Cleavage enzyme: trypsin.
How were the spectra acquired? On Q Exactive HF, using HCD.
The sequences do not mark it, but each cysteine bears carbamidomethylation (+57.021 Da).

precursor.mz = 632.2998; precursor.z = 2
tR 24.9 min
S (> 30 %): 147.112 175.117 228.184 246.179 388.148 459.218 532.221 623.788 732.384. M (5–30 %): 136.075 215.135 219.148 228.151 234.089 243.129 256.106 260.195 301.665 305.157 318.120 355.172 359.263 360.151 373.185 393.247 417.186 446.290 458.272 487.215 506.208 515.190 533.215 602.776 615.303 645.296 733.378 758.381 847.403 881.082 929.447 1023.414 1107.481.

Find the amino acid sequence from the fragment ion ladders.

Precursor (2+) at m/z 632.2998: neutral mass 1262.585 Da.

y series (read from the C-terminus; start 19.018, water plus a proton):
y1 175.117: +156.099 = R
y? 506.208: +331.091 = an unread stretch
y? 732.384: +226.176 = tentatively L/I + L/I
y? 847.403: +115.019 = D
y? 1107.481: +260.078 = tentatively E + M, order unknown
Remainder from the last y ion to MH+: 156.11 = R

b series, N-terminal end first, starting from the mass of a proton (1.007):
b? 417.186: +416.179 = an unread stretch
b? 532.221: +115.035 = D
b? 645.296: +113.075 = L/I
b? 758.381: +113.085 = L/I
b? 929.447: +171.066 = tentatively G + N, order unknown
Interval from the last b ion to the full peptide (MH+ less H2O): 316.13 = tentatively C(+57.02) + R, order unknown

b 929.447 plus y 175.117 differs from the neutral mass plus two protons by 160.04 = C(+57.02)

That gives R[260.078]DLL[171.066]CR; these steps do not settle the rest. L is written for L/I.

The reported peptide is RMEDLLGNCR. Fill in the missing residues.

260.078 = ME (calculated 260.083)
171.066 = GN (calculated 171.064)
The peptide's calculated mass is 1262.586 Da.

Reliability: 99%
Fragment matches: 175.117 = y1; 318.120 = y2-NH3; 417.186 = b3; 506.208 = y4; 515.190 = b4-NH3; 532.221 = b4; 623.788 = precursor-NH3++; 645.296 = b5; 732.384 = y6; 758.381 = b6; 847.403 = y7; 929.447 = b8; 1107.481 = y9